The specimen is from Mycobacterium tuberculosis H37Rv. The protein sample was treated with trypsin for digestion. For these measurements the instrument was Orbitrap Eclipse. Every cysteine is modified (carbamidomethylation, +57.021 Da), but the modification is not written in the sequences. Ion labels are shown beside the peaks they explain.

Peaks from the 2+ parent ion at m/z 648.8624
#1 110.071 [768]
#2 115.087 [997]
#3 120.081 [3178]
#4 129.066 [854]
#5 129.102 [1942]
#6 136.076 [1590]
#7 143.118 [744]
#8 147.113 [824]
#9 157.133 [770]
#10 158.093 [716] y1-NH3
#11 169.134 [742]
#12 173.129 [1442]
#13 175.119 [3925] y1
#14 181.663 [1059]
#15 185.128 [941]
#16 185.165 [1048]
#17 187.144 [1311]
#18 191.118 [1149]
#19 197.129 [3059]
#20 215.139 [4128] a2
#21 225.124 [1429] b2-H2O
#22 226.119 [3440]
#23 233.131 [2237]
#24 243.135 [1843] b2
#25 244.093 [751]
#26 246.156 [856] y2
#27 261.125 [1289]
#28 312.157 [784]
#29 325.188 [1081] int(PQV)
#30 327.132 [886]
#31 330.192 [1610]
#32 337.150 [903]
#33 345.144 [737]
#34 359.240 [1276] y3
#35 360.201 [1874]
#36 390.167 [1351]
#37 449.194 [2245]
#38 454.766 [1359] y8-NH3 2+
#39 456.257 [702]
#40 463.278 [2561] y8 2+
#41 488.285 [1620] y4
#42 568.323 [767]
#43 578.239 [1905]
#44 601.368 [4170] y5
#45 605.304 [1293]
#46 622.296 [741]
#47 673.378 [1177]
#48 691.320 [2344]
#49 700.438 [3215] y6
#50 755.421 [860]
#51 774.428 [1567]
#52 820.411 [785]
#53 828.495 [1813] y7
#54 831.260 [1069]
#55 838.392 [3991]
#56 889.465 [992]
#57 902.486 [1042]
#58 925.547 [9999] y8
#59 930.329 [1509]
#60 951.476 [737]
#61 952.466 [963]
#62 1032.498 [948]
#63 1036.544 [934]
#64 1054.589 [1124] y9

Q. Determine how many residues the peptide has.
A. Residue count: 11.

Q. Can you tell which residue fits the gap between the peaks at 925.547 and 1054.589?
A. For a gap of 129.042, the match is glutamate (E), with residue mass 129.043.

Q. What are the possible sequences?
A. ELEPQVLELAR
Conf.: 0.99

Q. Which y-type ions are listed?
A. y1, y2, y3, y4, y5, y6, y7, y8 and y9.